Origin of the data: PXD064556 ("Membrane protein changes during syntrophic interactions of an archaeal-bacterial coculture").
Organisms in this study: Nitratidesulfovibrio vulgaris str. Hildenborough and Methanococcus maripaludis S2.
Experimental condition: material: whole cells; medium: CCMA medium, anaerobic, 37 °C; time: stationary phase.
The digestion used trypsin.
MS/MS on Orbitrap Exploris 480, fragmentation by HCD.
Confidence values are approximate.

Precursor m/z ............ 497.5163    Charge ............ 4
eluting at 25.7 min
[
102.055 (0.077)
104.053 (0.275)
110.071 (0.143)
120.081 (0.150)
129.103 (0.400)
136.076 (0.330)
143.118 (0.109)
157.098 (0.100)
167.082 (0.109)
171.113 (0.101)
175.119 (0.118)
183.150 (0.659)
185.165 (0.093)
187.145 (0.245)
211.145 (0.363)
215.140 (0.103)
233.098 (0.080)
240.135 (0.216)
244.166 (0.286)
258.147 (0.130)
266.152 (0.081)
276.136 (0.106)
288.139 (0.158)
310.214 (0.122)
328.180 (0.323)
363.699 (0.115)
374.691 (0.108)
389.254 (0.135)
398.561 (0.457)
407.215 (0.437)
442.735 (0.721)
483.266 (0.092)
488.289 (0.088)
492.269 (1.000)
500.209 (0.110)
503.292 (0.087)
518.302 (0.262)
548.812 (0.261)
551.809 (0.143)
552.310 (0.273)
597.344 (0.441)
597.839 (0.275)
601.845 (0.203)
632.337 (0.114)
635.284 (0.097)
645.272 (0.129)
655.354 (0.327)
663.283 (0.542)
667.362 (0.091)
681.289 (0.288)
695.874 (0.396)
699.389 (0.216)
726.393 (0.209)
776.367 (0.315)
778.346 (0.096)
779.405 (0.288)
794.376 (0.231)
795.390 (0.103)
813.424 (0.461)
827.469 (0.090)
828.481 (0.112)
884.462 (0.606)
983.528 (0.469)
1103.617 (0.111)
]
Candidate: EMEKYIPIVASAHETIR (confident)
Formula: C88H143N23O27S
Calculated mass: 1986.0244 Da
Bond coverage: 10 of 16
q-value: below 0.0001
Protein match: F420-dependent methylenetetrahydromethanopterin dehydrogenase (mtd, Q6M099)
Position in protein: 220-236
Observed mass: 1986.036 Da
Ion assignments: 102.055 [a1] | 104.053 [imm(M)] | 110.071 [imm(H)] | 136.076 [imm(Y)] | 143.118 [int VA-CO] | 171.113 [int VA] | 175.119 [y1] | 183.150 [int IP-CO] | 187.145 [int TI-CO] | 211.145 [int IP] | 215.140 [int TI] | 233.098 [a2] | 240.135 [int EK-H2O] | 258.147 [int EK] | 310.214 [int PIV] | 328.180 [y5^2] | 363.699 [y6^2] | 389.254 [y3] | 398.561 [y11^3] | 407.215 [y7^2] | 442.735 [y8^2] | 483.266 [y9-H2O^2] | 492.269 [y9^2] | 548.812 [y10^2] | 655.354 [y5] | 663.283 [b5-H2O] | 681.289 [b5] | 726.393 [y6] | 776.367 [b6-H2O] | 794.376 [b6] | 813.424 [y7] | 884.462 [y8] | 983.528 [y9]